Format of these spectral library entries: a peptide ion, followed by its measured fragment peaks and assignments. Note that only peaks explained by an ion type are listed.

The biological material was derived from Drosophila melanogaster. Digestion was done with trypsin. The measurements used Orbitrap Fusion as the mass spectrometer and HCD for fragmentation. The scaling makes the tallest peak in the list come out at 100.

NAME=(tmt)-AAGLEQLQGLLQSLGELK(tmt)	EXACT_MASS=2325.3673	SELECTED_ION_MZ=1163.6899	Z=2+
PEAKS
(230.170 100) intact tag
(242.150 7) int. QL
(273.212 21) a1
(299.171 3) int. LQG
(300.155 3) int. GLE
(301.207 31) b1
(344.249 12) a2
(372.244 29) b2
(376.275 70) y1
(413.239 3) int. LGEL
(429.265 47) b3
(442.265 3) int. LLQS
(489.359 40) y2
(514.354 24) a4
(542.349 33) b4
(600.393 3) y3-H2O
(618.401 17) y3
(643.398 13) a5
(671.392 64) b5
(675.424 47) y4
(771.456 16) a6
(788.508 18) y5
(799.451 69) b6
(857.531 3) y6-H2O
(875.540 47) y6
(884.540 12) a7
(912.535 33) b7
(985.586 3) y7-H2O
(986.575 7) y7-NH3
(1003.597 16) y7
(1012.598 7) a8
(1040.593 28) b8
(1097.615 29) b9
(1116.680 20) y8
(1182.702 8) a10
(1183.706 8) a10 13C
(1210.699 26) b10
(1229.764 3) y9
(1286.788 15) y10
(1287.791 20) y10 13C
(1323.782 16) b11
(1397.820 3) y11-NH3
(1414.844 7) y11
(1415.845 11) y11 13C
(1451.844 5) b12
(1527.932 3) y12
(1538.867 3) b13
Certainty: 0.99

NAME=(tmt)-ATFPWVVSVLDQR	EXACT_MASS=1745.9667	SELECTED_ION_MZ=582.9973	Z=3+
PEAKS
(120.081 10) imm. F
(158.092 3) y1-NH3
(159.092 3) imm. W
(159.113 6) int. VS-CO
(175.119 10) y1
(187.108 6) int. VS
(230.170 11) intact tag
(244.093 2) int. DQ
(256.144 3) int. PW-CO
(284.139 11) int. PW
(285.166 3) y2-H2O
(286.151 9) y2-NH3
(301.207 7) b1
(303.177 69) y2
(384.244 2) b2-H2O
(401.178 3) y3-NH3
(402.255 20) b2
(418.204 7) y3
(514.263 3) y4-NH3
(521.328 13) a3
(531.288 15) y4
(531.313 7) b3-H2O
(549.323 100) b3
(630.356 11) y5
(646.376 8) b4
(717.389 38) y6
(804.460 16) a5
(816.457 30) y7
(832.455 44) b5
(903.529 3) a6
(904.533 3) a6 13C
(915.526 8) y8
(931.524 9) b6
Certainty: 0.99

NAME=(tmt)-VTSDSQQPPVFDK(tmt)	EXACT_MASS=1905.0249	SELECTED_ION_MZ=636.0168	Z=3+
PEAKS
(120.081 3) imm. F
(167.118 3) int. PP-CO
(169.134 35) int. PV-CO
(195.113 7) int. PP
(197.129 19) int. PV
(198.088 4) int. SQ-H2O
(216.098 8) int. SQ
(230.171 50) intact tag
(294.182 10) int. PPV
(301.244 12) a1
(329.239 28) b1
(376.277 75) y1
(417.751 19) y5(2+)
(430.287 23) b2
(441.251 4) int. PPVF
(459.225 3) int. PVFD
(466.277 55) y6(2+)
(489.325 3) a3
(491.304 37) y2
(499.309 8) b3-H2O
(517.320 18) b3
(556.278 5) int. PPVFD
(614.337 3) b4-H2O
(632.348 100) b4
(638.373 89) y3
(691.385 5) a5
(701.369 16) b5-H2O
(719.380 34) b5
(737.442 25) y4
(819.444 18) a6
(829.429 7) b6-H2O
(834.496 49) y5
(847.439 37) b6
(931.549 29) y6
(947.503 11) a7
(975.498 22) b7
Certainty: 0.99

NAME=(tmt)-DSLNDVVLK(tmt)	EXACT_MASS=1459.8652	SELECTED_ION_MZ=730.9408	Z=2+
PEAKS
(230.170 59) intact tag
(329.146 3) int. NDV
(343.161 2) int. LND
(345.197 30) b1
(376.276 50) y1
(404.234 10) a2
(414.219 2) b2-H2O
(430.193 3) int. SLND
(432.229 23) b2
(489.360 40) y2
(517.319 10) a3
(527.303 2) b3-H2O
(545.313 15) b3
(588.429 26) y3
(631.362 4) a4
(659.357 14) b4
(687.497 32) y4
(721.936 9) prec-H2O(2+)
(722.431 11) prec-NH3(2+)
(756.374 3) b5-H2O
(757.353 2) b5-NH3
(774.384 100) b5
(802.524 10) y5
(845.458 4) a6
(873.452 44) b6
(899.542 2) y6-NH3
(916.568 13) y6
(944.527 4) a7
(955.496 2) b7-NH3
(972.521 36) b7
(1029.652 4) y7
(1057.611 2) a8
(1085.605 13) b8
(1116.683 11) y8
Certainty: 0.99

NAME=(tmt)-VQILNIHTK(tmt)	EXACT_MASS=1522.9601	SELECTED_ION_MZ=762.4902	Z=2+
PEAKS
(228.134 4) int. LN
(230.170 100) intact tag
(239.114 3) int. HT
(301.244 31) a1
(329.239 43) b1
(376.276 39) y1
(429.302 8) a2
(457.297 73) b2
(459.313 4) y2-H2O
(477.324 57) y2
(542.387 18) a3
(570.382 42) b3
(596.372 9) y3-H2O
(614.383 60) y3
(655.471 4) a4
(683.466 35) b4
(727.467 17) y4
(753.483 10) prec-H2O(2+)
(753.978 13) prec-NH3(2+)
(769.514 7) a5
(797.509 69) b5
(824.482 3) y5-NH3
(841.510 25) y5
(882.599 8) a6
(910.594 36) b6
(936.585 3) y6-H2O
(954.594 23) y6
(1019.658 5) a7
(1047.652 14) b7
(1067.678 11) y7
(1148.700 4) b8
(1177.727 3) y8-H2O
(1178.712 6) y8-NH3
(1195.737 10) y8
Certainty: 0.99

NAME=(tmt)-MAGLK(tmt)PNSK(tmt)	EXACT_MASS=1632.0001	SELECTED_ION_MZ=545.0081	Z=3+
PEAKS
(230.171 100) intact tag
(333.217 14) a1
(361.212 23) b1
(376.277 10) y1
(404.254 3) a2
(432.250 11) b2
(463.310 12) y2
(480.311 36) b5(2+)
(489.271 13) b3
(516.336 10) y5(2+)
(528.373 3) int. GLK(tmt)
(539.007 2) prec-H2O(3+)
(539.335 8) prec-NH3(3+)
(572.879 3) y6(2+)
(574.361 6) a4
(577.353 7) y3
(585.860 6) b7(2+)
(599.411 5) int. AGLK(tmt)
(601.390 12) y7(2+)
(602.356 14) b4
(629.376 3) b8(2+)
(636.909 23) y8(2+)
(674.407 73) y4
(959.616 3) b5
Certainty: 0.99